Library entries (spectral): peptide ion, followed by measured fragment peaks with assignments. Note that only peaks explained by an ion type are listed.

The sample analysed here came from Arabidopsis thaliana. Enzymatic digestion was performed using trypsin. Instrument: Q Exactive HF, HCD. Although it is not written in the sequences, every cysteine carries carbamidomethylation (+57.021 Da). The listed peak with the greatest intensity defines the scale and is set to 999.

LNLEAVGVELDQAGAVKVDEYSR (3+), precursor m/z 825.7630
102.0553 <139> "imm E"; 136.0754 <161> "imm Y"; 175.1187 <129> "y1"; 200.1393 <118> "a2"; 201.1232 <303> "internal VE-CO";
211.1064 <227> "b2-NH3"; 215.1385 <112> "internal LE-CO"; 228.1344 <994> "b2"; 229.1180 <183> "internal VE"; 243.1340 <158> "internal LE";
262.1515 <66> "y2"; 286.1392 <125> "internal GVE"; 314.1697 <179> "internal LEA"; 340.1510 <142> "internal ELD-H2O"; 341.2170 <184> "b3";
357.1752 <132> "internal NLE"; 358.1619 <67> "internal ELD"; 428.2130 <173> "internal NLEA"; 470.2593 <124> "b4"; 524.2704 <122> "b5-NH3";
541.2986 <131> "b5"; 554.2556 <143> "y4"; 661.8425 <93> "y12^2"; 669.2842 <63> "y5"; 768.3507 <137> "y6";
775.8931 <108> "y14^2"; 840.4153 <240> "y15^2"; 889.9532 <152> "y16^2"; 896.4405 <125> "y7"; 918.4625 <999> "y17^2";
967.9976 <363> "y18^2"; 995.5154 <56> "y8"; 1003.5159 <535> "y19^2"; 1059.0215 <51> "y20-H2O^2"; 1068.0355 <237> "y20^2";
1123.5862 <224> "y10"; 1194.6134 <147> "y11"
Match probability: 99%